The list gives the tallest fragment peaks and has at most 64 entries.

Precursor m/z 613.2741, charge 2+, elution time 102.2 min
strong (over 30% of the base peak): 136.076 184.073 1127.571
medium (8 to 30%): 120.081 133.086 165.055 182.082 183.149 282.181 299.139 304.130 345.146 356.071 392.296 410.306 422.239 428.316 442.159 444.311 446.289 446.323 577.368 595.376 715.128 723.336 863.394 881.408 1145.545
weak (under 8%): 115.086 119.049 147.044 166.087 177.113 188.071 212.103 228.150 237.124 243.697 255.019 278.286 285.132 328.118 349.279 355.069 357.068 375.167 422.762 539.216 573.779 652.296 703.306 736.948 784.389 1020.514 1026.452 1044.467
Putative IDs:
  YYDPLAGTYY	99%
PTMs: none
Precursor mass error: -0.2 ppm
Share of listed intensity explained: 38%
Cleavages seen: 6 of 9
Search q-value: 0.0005
Measured neutral mass: 1224.534 Da
Matched peaks: y1 at 182.082 | y2 at 345.146 | y7 at 784.389 | b3 at 442.159 | b4 at 539.216 | b5 at 652.296 | b6 at 723.336 | b8 at 881.408 | b9 at 1044.467 | b8-18 at 863.394 | b9-18 at 1026.452 | a2 at 299.139 | int PLA at 282.181 | Imm-Y at 136.076

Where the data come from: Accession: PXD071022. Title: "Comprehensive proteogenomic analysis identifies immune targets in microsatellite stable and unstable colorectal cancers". The sample was sourced from Homo sapiens. The sample: material: primary tumor tissue (colon); clinical group: gastrointestinal stromal tumor; extract: HLA class I peptides (W6/32 immunoprecipitation). There was no protease digestion in this experiment. The instrument was Orbitrap Ascend.